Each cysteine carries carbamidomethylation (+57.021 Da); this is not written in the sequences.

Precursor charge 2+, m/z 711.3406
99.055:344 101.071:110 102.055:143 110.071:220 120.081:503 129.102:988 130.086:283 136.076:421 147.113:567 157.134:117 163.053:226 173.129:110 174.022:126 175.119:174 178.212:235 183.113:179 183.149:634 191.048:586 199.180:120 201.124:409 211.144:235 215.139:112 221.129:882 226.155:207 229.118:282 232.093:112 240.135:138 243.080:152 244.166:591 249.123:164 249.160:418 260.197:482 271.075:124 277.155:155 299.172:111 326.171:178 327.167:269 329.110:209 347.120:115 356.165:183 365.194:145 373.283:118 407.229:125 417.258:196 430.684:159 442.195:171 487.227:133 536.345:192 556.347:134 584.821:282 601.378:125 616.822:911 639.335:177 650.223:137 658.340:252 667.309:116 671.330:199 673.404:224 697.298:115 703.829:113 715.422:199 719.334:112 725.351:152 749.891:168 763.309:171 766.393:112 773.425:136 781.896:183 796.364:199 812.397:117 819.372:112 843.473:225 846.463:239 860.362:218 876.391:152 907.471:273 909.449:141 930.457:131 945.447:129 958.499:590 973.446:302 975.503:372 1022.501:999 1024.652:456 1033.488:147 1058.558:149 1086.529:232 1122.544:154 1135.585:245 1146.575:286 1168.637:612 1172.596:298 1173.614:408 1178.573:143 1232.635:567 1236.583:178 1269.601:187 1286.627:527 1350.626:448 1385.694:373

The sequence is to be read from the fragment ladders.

From precursor m/z 711.3406 and charge 2+, the neutral mass comes to 1420.667 Da.

With water plus a proton (19.018) as the starting point, the y ladder from the C-terminus reads:
y1 147.113: +128.095 = K
y2 260.197: +113.084 = L/I
y3 373.283: +113.086 = L/I
y4 536.345: +163.062 = Y
y5 673.404: +137.059 = H
y7 907.471: +234.067 = maybe M(+15.99) + S; order not shown
y8 1022.501: +115.030 = D
y9 1135.585: +113.084 = L/I
y10 1232.635: +97.050 = P
Whole peptide (MH+) minus the last y ion: 189.04 = M(+15.99) with the terminal +42.01

So far the sequence reads [+42.0106]-M[+15.9949]PLD[234.067]HYLLK, with masses in place of the unread parts. L = Leu or Ile.

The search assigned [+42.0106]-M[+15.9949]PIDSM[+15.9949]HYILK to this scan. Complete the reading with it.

- SM[+15.9949]: calculated 234.067, observed 234.067
Peptide mass: 1420.673 Da (calculated).

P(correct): 0.90
Interpreted peaks: y8 = 1022.501, y1-H2O = 129.102, y10^2 = 616.822, y10-CH4SO = 1168.637, y8-CH4SO = 958.499, y1 = 147.113, y10 = 1232.635, y2 = 260.197, imm Y = 136.076, y1-NH3 = 130.086, y10-CH4SO^2 = 584.821, y7 = 907.471, y9 = 1135.585, y7-CH4SO = 843.473, y5 = 673.404, imm H = 110.071, y4 = 536.345, int. PID = 326.171, y3 = 373.283, int. PIDSM[+15.9949]H = 697.298